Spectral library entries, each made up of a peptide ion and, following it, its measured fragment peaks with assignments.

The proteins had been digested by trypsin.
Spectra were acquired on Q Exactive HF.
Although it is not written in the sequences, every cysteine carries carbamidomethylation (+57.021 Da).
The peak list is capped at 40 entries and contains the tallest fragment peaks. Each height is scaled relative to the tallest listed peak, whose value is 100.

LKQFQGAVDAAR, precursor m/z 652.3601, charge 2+
mz 96.077 | abundance 4
mz 101.072 | abundance 6 | ion immonium Q
mz 110.071 | abundance 7
mz 129.102 | abundance 100
mz 129.112 | abundance 5 | ion immonium R
mz 130.086 | abundance 4
mz 147.112 | abundance 14
mz 161.091 | abundance 4
mz 173.128 | abundance 13
mz 175.119 | abundance 14 | ion y1
mz 201.124 | abundance 5
mz 204.134 | abundance 4
mz 215.543 | abundance 4
mz 215.564 | abundance 4
mz 216.136 | abundance 4
mz 242.187 | abundance 29 | ion b2
mz 272.123 | abundance 6
mz 317.193 | abundance 24 | ion y3
mz 370.244 | abundance 18 | ion b3
mz 432.223 | abundance 5 | ion y4
mz 464.256 | abundance 4
mz 465.252 | abundance 6
mz 522.769 | abundance 6 | ion y10-H2O++
mz 559.841 | abundance 5
mz 595.816 | abundance 16 | ion y11++
mz 634.326 | abundance 6
mz 643.847 | abundance 5 | ion parent-NH3++
mz 659.348 | abundance 37 | ion y7
mz 770.381 | abundance 6 | ion y8-NH3
mz 787.410 | abundance 16 | ion y8
mz 934.476 | abundance 48 | ion y9
mz 975.489 | abundance 4
mz 1045.510 | abundance 8 | ion y10-NH3
mz 1062.532 | abundance 42 | ion y10
Confidence in the match: 99%

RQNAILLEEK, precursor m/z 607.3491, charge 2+
mz 84.081 | abundance 37 | ion immonium K-NH3
mz 86.097 | abundance 75 | ion immonium L/I
mz 102.055 | abundance 38 | ion immonium E
mz 110.072 | abundance 15
mz 120.081 | abundance 8
mz 129.102 | abundance 100 | ion y1-H2O
mz 130.086 | abundance 44 | ion y1-NH3
mz 143.118 | abundance 13
mz 147.113 | abundance 86 | ion y1
mz 157.134 | abundance 19 | ion int(AI-CO)
mz 167.056 | abundance 8
mz 175.120 | abundance 14
mz 185.128 | abundance 24 | ion int(AI)
mz 225.043 | abundance 28
mz 239.095 | abundance 31
mz 240.135 | abundance 26
mz 243.136 | abundance 8 | ion int(LE)
mz 244.165 | abundance 27
mz 258.145 | abundance 68 | ion y2-H2O
mz 276.155 | abundance 62 | ion y2
mz 299.062 | abundance 14
mz 348.712 | abundance 7 | ion b6++
mz 387.187 | abundance 34 | ion y3-H2O
mz 405.199 | abundance 22 | ion y3
mz 494.251 | abundance 14
mz 518.284 | abundance 21 | ion y4
mz 583.331 | abundance 49 | ion b5
mz 589.312 | abundance 8
mz 598.346 | abundance 18 | ion parent-H2O++
mz 598.840 | abundance 18 | ion parent-NH3++
mz 631.370 | abundance 13 | ion y5
mz 668.420 | abundance 13 | ion a6
mz 696.415 | abundance 80 | ion b6
mz 781.506 | abundance 24 | ion a7
mz 784.719 | abundance 8
mz 809.500 | abundance 55 | ion b7
mz 910.553 | abundance 22 | ion a8
mz 938.541 | abundance 90 | ion b8
mz 1039.599 | abundance 19
mz 1067.587 | abundance 41 | ion b9
Confidence in the match: 99%

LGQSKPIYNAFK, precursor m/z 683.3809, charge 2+
mz 101.071 | abundance 28 | ion immonium Q
mz 110.071 | abundance 5
mz 120.081 | abundance 22 | ion immonium F
mz 129.102 | abundance 68 | ion y1-H2O
mz 130.086 | abundance 16 | ion y1-NH3
mz 136.076 | abundance 17 | ion immonium Y
mz 147.113 | abundance 37 | ion y1
mz 171.113 | abundance 12 | ion b2
mz 171.149 | abundance 4
mz 175.119 | abundance 8
mz 199.144 | abundance 8
mz 216.097 | abundance 4 | ion int(QS)
mz 216.134 | abundance 26 | ion int(SK)
mz 249.160 | abundance 12
mz 260.199 | abundance 8
mz 271.178 | abundance 4 | ion a3
mz 272.170 | abundance 5
mz 273.117 | abundance 4 | ion int(GQS)
mz 294.182 | abundance 17 | ion y2
mz 299.171 | abundance 22 | ion b3
mz 355.068 | abundance 4
mz 359.028 | abundance 12
mz 365.220 | abundance 5 | ion y3
mz 368.192 | abundance 5 | ion b4-H2O
mz 386.203 | abundance 10 | ion b4
mz 429.086 | abundance 7
mz 479.261 | abundance 10 | ion y4
mz 559.282 | abundance 11
mz 589.323 | abundance 10 | ion y10-H2O++
mz 589.814 | abundance 11 | ion y10-NH3++
mz 626.836 | abundance 24 | ion y11++
mz 642.327 | abundance 14 | ion y5
mz 674.368 | abundance 5 | ion parent-H2O++
mz 674.871 | abundance 12 | ion parent-NH3++
mz 800.446 | abundance 7
mz 852.461 | abundance 100 | ion y7
mz 980.560 | abundance 11 | ion y8
mz 1067.591 | abundance 21 | ion y9
mz 1072.585 | abundance 13 | ion b10
mz 1219.648 | abundance 4 | ion b11
Confidence in the match: 99%

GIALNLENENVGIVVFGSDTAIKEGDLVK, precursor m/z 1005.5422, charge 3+
mz 227.176 | abundance 13
mz 228.134 | abundance 22 | ion int(LN)
mz 242.150 | abundance 100 | ion b3
mz 299.171 | abundance 21 | ion int(ALN)
mz 339.165 | abundance 15
mz 416.261 | abundance 19
mz 424.255 | abundance 21
mz 452.249 | abundance 44 | ion b5-NH3
mz 469.277 | abundance 14 | ion b5
mz 515.328 | abundance 16
mz 531.315 | abundance 13 | ion y5
mz 565.335 | abundance 18 | ion b6-NH3
mz 660.360 | abundance 14 | ion y6
mz 740.394 | abundance 20 | ion y14++
mz 788.451 | abundance 25 | ion y7
mz 789.920 | abundance 14 | ion y15++
mz 839.455 | abundance 16 | ion y16++
mz 924.510 | abundance 40 | ion y18++
mz 946.554 | abundance 27
mz 947.551 | abundance 31
mz 1031.064 | abundance 22 | ion y20++
mz 1073.625 | abundance 20 | ion y10
mz 1095.587 | abundance 13 | ion y21++
mz 1102.637 | abundance 25
mz 1103.642 | abundance 42
mz 1152.610 | abundance 30 | ion y22++
mz 1208.619 | abundance 20 | ion y23-NH3++
mz 1217.133 | abundance 40 | ion y23++
mz 1265.706 | abundance 16
mz 1266.698 | abundance 30
mz 1273.670 | abundance 23 | ion y24++
mz 1330.695 | abundance 30 | ion y25++
mz 1332.700 | abundance 65 | ion y13
mz 1380.723 | abundance 12
mz 1381.726 | abundance 29
mz 1479.770 | abundance 79 | ion y14
mz 1578.840 | abundance 57 | ion y15
mz 1677.905 | abundance 51 | ion y16
mz 1848.022 | abundance 34 | ion y18
mz 1849.002 | abundance 31
Confidence in the match: 99%

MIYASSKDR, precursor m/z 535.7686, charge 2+
mz 86.097 | abundance 15 | ion immonium L/I
mz 104.053 | abundance 15 | ion immonium M
mz 110.072 | abundance 4
mz 129.103 | abundance 10
mz 136.076 | abundance 21 | ion immonium Y
mz 167.056 | abundance 10
mz 172.116 | abundance 14
mz 175.119 | abundance 20 | ion y1
mz 198.087 | abundance 25
mz 207.113 | abundance 5 | ion int(YA-CO)
mz 216.098 | abundance 17
mz 217.137 | abundance 100 | ion a2
mz 232.142 | abundance 4
mz 235.108 | abundance 5 | ion int(YA)
mz 239.095 | abundance 5
mz 245.132 | abundance 28 | ion b2
mz 296.656 | abundance 4 | ion y5++
mz 299.062 | abundance 48
mz 301.187 | abundance 10
mz 329.182 | abundance 12
mz 344.977 | abundance 4
mz 359.027 | abundance 6
mz 369.201 | abundance 5
mz 371.203 | abundance 4
mz 408.196 | abundance 6 | ion b3
mz 413.707 | abundance 26 | ion y7++
mz 415.037 | abundance 15
mz 440.233 | abundance 6
mz 470.252 | abundance 7 | ion y8++
mz 503.107 | abundance 4
mz 505.273 | abundance 7 | ion y4
mz 521.247 | abundance 6
mz 541.283 | abundance 11
mz 592.306 | abundance 26 | ion y5
mz 642.332 | abundance 46
mz 663.343 | abundance 33 | ion y6
mz 741.399 | abundance 26
mz 826.405 | abundance 77 | ion y7
mz 854.490 | abundance 5
mz 939.494 | abundance 5 | ion y8
Confidence in the match: 85%
Next best: MLYASSKDR (confidence 15%)